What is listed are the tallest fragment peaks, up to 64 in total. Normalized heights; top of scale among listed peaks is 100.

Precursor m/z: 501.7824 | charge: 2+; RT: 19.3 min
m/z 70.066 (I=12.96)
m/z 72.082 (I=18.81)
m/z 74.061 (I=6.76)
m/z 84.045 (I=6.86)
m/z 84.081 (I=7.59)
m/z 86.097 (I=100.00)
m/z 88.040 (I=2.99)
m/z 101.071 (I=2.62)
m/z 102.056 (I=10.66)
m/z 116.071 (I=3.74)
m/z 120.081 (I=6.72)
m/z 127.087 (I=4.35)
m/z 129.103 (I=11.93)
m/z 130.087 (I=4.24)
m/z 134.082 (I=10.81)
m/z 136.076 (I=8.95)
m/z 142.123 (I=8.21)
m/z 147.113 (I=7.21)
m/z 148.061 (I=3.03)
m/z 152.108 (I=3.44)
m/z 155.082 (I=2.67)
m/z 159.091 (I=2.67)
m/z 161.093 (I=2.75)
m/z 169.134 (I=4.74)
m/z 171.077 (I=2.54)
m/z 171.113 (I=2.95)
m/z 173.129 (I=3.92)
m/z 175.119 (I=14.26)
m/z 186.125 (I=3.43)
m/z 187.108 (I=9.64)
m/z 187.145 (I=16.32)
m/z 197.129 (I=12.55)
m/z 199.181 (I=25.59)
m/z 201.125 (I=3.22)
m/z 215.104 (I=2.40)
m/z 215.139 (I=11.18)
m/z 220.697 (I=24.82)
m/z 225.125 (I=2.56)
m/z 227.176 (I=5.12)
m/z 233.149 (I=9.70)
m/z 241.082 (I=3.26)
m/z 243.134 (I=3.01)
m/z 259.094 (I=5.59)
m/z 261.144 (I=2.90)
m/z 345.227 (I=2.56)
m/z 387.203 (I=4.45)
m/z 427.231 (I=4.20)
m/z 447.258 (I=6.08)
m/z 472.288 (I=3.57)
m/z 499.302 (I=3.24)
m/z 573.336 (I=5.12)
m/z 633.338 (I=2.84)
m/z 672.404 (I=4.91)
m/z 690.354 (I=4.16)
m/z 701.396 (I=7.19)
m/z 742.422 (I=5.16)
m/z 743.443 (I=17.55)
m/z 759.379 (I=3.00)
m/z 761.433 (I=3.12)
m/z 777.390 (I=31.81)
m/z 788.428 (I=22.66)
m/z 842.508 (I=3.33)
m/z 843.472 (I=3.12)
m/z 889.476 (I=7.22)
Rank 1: LTSGAS[Formyl]LGLR
P(correct): 85%
Modifications: formylation on S6; Formula: C42H75N13O15; Mass error: -0.3 ppm; Observed mass: 1001.550 Da; Order not fixed by the main ion series: G4-A5, S6-L7, G8-L9
Annotated peaks: 74.06 (imm. T) | 86.10 (imm. L/I) | 175.12 (y1) | 187.15 (a2) | 197.13 (b2-H2O) | 215.14 (b2) | 345.23 (y3) | 573.34 (y5) | 701.40 (y7) | 788.43 (y8) | 889.48 (y9)

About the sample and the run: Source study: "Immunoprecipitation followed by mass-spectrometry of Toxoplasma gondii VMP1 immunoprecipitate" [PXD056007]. Species: Toxoplasma gondii RH. The sample: strain: RH TIR1; material: tachyzoites grown in human foreskin fibroblasts; genotype: VMP1 auxin-inducible degron, HA-tagged; treatment: no auxin (IAA); time: 48 h post-infection; extract: anti-HA immunoprecipitate. Proteolysis was carried out with trypsin. Peptides were fragmented with HCD and the spectra were recorded on Q Exactive HF.